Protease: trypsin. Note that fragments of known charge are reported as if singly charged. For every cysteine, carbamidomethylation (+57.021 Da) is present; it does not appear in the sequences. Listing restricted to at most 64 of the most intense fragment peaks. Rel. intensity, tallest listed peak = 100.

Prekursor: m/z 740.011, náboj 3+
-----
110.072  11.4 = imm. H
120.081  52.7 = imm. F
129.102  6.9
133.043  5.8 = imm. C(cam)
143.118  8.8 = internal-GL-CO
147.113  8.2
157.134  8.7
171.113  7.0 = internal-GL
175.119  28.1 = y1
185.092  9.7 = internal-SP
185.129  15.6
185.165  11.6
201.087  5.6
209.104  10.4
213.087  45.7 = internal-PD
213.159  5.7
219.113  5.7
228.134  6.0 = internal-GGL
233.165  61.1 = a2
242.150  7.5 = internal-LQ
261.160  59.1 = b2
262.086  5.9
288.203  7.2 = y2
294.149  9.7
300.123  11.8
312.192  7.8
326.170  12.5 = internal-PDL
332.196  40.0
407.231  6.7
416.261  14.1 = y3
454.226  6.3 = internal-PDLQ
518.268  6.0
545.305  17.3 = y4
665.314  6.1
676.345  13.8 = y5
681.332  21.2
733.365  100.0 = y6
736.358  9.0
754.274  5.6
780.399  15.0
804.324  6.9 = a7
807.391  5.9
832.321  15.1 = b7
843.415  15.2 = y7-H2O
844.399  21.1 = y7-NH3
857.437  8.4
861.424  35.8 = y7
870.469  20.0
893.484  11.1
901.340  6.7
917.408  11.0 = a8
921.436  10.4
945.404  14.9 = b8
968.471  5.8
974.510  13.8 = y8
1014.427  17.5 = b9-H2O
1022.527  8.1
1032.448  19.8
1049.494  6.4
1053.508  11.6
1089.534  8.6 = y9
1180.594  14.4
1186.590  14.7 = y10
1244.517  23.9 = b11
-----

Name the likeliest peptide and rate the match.
- IFCCHGGLSPDLQGMEQIR, 99%

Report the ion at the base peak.
At m/z 733.365 the ion is y6, which denotes the last 6 residues (GMEQIR), charge 1+.

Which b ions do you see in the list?
b2, b7, b8 and b11.